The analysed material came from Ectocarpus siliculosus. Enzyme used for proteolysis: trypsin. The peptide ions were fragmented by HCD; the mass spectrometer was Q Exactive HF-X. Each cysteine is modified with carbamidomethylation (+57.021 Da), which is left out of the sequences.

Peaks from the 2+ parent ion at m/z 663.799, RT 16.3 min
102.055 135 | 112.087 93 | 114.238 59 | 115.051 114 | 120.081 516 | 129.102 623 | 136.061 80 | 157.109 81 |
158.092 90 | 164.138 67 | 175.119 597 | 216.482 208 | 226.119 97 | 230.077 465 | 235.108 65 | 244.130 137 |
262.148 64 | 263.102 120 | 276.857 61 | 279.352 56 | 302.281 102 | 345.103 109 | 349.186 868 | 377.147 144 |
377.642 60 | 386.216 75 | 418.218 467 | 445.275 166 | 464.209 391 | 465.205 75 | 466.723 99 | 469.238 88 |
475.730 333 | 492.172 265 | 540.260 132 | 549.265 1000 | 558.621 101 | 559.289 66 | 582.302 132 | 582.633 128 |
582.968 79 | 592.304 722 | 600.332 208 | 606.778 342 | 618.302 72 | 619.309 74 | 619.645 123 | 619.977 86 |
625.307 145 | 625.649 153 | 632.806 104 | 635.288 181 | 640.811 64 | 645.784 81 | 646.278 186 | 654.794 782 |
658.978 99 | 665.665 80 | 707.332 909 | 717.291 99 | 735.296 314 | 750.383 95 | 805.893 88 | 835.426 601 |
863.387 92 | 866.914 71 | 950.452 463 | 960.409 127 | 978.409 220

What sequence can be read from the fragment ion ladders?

The precursor appears at m/z 663.799 with charge 2+; its neutral mass is 1325.583 Da.

y series from the C-terminal end, starting value H2O + H+ (19.018):
y1 175.119: +156.101 = R
y2 262.148: +87.029 = S
y3 349.186: +87.038 = S
y4 464.209: +115.023 = D
y5 592.304: +128.095 = K
y6 707.332: +115.028 = D
y7 835.426: +128.094 = K
y8 950.452: +115.026 = D
How far from the last y ion to MH+? 376.14 = residues not identified by this step

The b ladder begins at 1.007 (a proton) and is read from the N-terminus:
b ion 115.051: +114.044 = tentatively N, or G + G
b ion 230.077: +115.026 = D
b ion 377.147: +147.070 = F
b ion 492.172: +115.025 = D
b ion 735.296: +243.124 = maybe D + K, or R + S; order not shown
b ion 863.387: +128.091 = K
b ion 978.409: +115.022 = D
From the last b ion up to MH+ less water: 330.17 = residues not identified by this step

Sequence with mass gaps: [114.044]DFDKDKDSSR.

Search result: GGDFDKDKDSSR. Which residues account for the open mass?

GG accounts for the 114.044 gap (calc. 114.043).
Total: 1325.585 Da calculated, 1325.583 Da from the precursor.

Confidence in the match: very high
Fragment assignments:
mz,ion
549.265,y(9)++
707.332,y(6)
349.186,y(3)
654.794,p-H2O++
592.304,y(5)
835.426,y(7)
175.119,y(1)
120.081,F immonium
418.218,y(7)++
230.077,b(3)
950.452,y(8)
464.209,y(4)
606.778,y(10)++
475.730,y(8)++
735.296,b(7)
492.172,b(5)
978.409,b(9)
635.288,y(11)++
377.147,b(4)
244.130,internal DK
540.260,y(9)-H2O++
960.409,b(9)-H2O
263.102,internal DF
115.051,b(2)
466.723,y(8)-H2O++
112.087,R-NH3 immonium
863.387,b(8)
158.092,y(1)-NH3
157.109,y(1)-H2O
235.108,internal DF-CO
262.148,y(2)